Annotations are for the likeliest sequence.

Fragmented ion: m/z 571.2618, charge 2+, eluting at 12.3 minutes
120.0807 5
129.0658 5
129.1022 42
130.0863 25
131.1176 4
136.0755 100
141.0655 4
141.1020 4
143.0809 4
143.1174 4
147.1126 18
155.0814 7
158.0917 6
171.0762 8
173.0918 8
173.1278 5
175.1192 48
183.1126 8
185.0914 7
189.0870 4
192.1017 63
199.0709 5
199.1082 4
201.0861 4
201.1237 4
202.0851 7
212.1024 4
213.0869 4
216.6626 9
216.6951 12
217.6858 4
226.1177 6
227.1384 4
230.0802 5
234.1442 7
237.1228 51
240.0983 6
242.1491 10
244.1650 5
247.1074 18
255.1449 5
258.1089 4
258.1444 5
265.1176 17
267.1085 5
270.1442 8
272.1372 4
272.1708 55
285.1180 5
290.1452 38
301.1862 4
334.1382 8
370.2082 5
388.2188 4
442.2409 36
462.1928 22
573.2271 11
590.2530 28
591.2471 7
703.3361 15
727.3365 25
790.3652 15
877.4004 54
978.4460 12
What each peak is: 175.1192 = y1 | 290.1452 = y2 | 462.1928 = y4 | 590.2530 = y5 | 703.3361 = y6 | 790.3652 = y7 | 877.4004 = y8 | 978.4460 = y9 | 265.1176 = b2 | 158.0917 = y1-NH3 | 272.1372 = y2-H2O | 573.2271 = y5-NH3 | 247.1074 = b2-H2O | 334.1382 = b3-H2O | 237.1228 = a2 | 171.0762 = int(TS-H2O) | 173.1278 = int(SL-CO) | 183.1126 = int(SL-H2O) | 189.0870 = int(TS) | 201.1237 = int(SL) | 242.1491 = int(LQ) | 136.0755 = Imm-Y
ID: YTSSLQGDDR [0.99]
Modified residues: none; Elemental formula: C46H72N14O20; Monoisotopic mass: 1140.5047 Da; Explained intensity: 52%; Neutral mass: 1140.509 Da

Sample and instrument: Sample species: Mus musculus. Sample conditions: strain: E14 embryonic stem cells; material: cells; treatment: bait: 3HA-Ssrp1; extract: anti-HA immunoprecipitation. Protease for the digest: trypsin. Mass spectrometer: Q Exactive. Fragmentation method: HCD.